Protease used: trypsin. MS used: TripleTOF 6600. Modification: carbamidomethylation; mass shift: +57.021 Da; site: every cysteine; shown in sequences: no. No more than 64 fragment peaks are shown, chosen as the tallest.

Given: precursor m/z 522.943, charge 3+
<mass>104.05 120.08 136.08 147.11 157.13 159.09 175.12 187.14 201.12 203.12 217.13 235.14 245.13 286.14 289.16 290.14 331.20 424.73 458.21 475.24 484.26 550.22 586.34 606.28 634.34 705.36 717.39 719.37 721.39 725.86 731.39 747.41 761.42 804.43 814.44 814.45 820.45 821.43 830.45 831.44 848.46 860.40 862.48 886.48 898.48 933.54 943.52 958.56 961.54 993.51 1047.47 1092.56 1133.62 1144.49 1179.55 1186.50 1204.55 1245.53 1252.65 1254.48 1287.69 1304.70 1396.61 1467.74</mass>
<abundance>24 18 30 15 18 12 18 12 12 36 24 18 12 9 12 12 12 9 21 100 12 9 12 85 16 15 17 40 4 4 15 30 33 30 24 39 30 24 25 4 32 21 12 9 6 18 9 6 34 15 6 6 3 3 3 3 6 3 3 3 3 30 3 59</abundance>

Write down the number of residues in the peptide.
Peptide length = 13 residues.

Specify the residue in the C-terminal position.
Arginine, R.

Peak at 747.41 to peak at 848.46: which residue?
Observed difference: 101.05. Matching residue: threonine (T). Residue mass: 101.05.

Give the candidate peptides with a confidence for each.
VYSRAGLTLMWNR
Probability correct: 99%
Alternatives: none

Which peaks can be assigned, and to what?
{"M immonium": 104.05, "Y immonium": 136.08, "y1": 175.12, "a2": 235.14, "b2-H2O": 245.13, "y2": 289.16, "b8²⁺": 424.73, "y3-NH3": 458.21, "y3": 475.24, "y4": 606.28, "b6": 634.34, "y5": 719.37, "y12-NH3²⁺": 725.86, "b7": 747.41, "b8-H2O": 830.45, "b8-NH3": 831.44, "b8": 848.46, "b9": 961.54, "y11-NH3": 1287.69, "y11": 1304.70, "y12": 1467.74}

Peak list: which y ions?
y1, y2, y3, y4, y5, y11 and y12.

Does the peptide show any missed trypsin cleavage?
The enzyme failed to cut after R4, giving a count of 1.